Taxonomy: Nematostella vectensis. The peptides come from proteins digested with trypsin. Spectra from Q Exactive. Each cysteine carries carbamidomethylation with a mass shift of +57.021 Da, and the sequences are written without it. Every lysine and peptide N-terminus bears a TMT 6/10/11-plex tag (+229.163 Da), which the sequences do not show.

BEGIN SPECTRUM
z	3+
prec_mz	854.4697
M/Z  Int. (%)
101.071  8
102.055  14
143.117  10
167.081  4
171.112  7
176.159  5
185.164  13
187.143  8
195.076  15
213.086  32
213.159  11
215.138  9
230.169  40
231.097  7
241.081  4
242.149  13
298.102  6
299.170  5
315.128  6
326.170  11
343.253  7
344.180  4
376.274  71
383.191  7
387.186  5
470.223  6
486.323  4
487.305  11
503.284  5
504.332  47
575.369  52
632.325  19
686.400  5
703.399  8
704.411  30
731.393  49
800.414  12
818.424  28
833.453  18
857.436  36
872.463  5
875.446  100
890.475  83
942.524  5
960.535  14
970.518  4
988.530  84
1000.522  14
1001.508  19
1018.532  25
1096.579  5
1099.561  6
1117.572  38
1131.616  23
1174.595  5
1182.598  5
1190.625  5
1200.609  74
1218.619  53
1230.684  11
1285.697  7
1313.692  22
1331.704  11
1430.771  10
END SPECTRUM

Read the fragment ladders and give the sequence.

The precursor, m/z 854.4697 with charge state 3+, has neutral mass 2560.387 Da.

Here is the y series, read from the C-terminus and starting from water plus a proton (19.018):
y1 376.274: +357.256 = K(+229.16)
y2 504.332: +128.058 = Q
y3 575.369: +71.037 = A
y4 704.411: +129.042 = E
y5 833.453: +129.042 = E
y6 890.475: +57.022 = G
y7 1018.532: +128.057 = Q
y8 1131.616: +113.084 = L/I
y9 1230.684: +99.068 = V
From the last y ion to the intact peptide (MH+): 1330.71 = a gap of unknown composition

b series, read from the N-terminus, beginning at a proton (1.007):
b1 343.253: +342.246 = L/I with the terminal +229.16
b2 503.284: +160.031 = C(+57.02)
b3 632.325: +129.041 = E
b4 731.393: +99.068 = V
b5 818.424: +87.031 = S
b6 875.446: +57.022 = G
b7 988.530: +113.084 = L/I
b8 1117.572: +129.042 = E
b9 1218.619: +101.047 = T
b10 1331.704: +113.085 = L/I
b11 1430.771: +99.067 = V

The peptide in the match is ICEVSGIETIVLQGEEAQK, at 2560.382 Da by calculation. The masses do not tell L from I, so that choice is not read from the ladders.

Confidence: confident, 99%
Matched peaks:
101.071  Imm-Q
102.055  Imm-E
143.117  internal GI-CO
171.112  internal GI
185.164  internal IV-CO
187.143  internal TI-CO
213.086  internal ET-H2O
213.159  internal IV
215.138  internal TI
230.169  intact tag
231.097  internal ET
242.149  internal LQ
299.170  internal LQG
315.128  internal QGE
326.170  internal IET-H2O
343.253  b1
344.180  internal IET
376.274  y1
387.186  internal SGIE
486.323  y2-H2O
487.305  y2-NH3
503.284  b2
504.332  y2
575.369  y3
632.325  b3
686.400  y4-H2O
703.399  a4
704.411  y4
731.393  b4
800.414  b5-H2O
818.424  b5
833.453  y5
857.436  b6-H2O
872.463  y6-H2O
875.446  b6
890.475  y6
960.535  a7
970.518  b7-H2O
988.530  b7
1000.522  y7-H2O
1001.508  y7-NH3
1018.532  y7
1099.561  b8-H2O
1117.572  b8
1131.616  y8
1190.625  a9
1200.609  b9-H2O
1218.619  b9
1230.684  y9
1313.692  b10-H2O
1331.704  b10
1430.771  b11